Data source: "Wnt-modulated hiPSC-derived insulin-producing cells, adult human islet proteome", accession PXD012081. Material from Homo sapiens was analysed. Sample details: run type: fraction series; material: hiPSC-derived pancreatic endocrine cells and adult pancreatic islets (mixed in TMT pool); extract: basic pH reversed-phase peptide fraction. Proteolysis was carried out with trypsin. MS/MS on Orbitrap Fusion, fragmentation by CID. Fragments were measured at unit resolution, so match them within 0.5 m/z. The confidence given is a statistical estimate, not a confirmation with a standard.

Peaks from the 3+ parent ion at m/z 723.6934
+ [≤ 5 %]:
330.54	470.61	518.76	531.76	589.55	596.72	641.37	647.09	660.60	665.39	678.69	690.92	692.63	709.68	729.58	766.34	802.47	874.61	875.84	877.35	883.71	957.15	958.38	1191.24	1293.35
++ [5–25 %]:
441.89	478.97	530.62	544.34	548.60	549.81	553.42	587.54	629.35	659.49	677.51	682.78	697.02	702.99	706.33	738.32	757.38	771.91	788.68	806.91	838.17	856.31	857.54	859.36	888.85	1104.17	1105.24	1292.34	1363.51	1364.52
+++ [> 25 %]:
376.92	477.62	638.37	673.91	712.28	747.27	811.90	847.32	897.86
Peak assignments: y2 +TK(+229.16) at 477.62 | y3 +A at 548.60 | y4 +E at 677.51 | b2 +(+229.16)-C(+57.02)Y at 553.42 | b4 +GF at 757.38 | b9²⁺ at 647.09 | b11²⁺ +AE at 747.27 | b13²⁺ +EA at 847.32 | b14²⁺ +T at 897.86 | y3-H2O at 530.62 | y4-H2O at 659.49 | y5-H2O at 788.68 | b8-H2O²⁺ at 587.54 | b12-H2O²⁺ at 802.47 | b13-H2O²⁺ at 838.17 | b14-H2O²⁺ at 888.85 | y3-H2O isotope at 531.76 | y4 isotope at 678.69
Call: (+229.16)-C(+57.02)YGFVTM(+15.99)STAEEATK(+229.16)
Confidence: 0.99
Other contenders: n/a
Molecular formula: C88[13C]8H151N19[15N]2O31S2
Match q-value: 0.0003
Protein: Scaffold attachment factor B1 (SAFB, Q15424)
Position in protein: 448-462
Observed mass: 2168.058 Da
Order not fixed by the main ion series: C1-Y2, G3-F4, V5-T9, A10-E11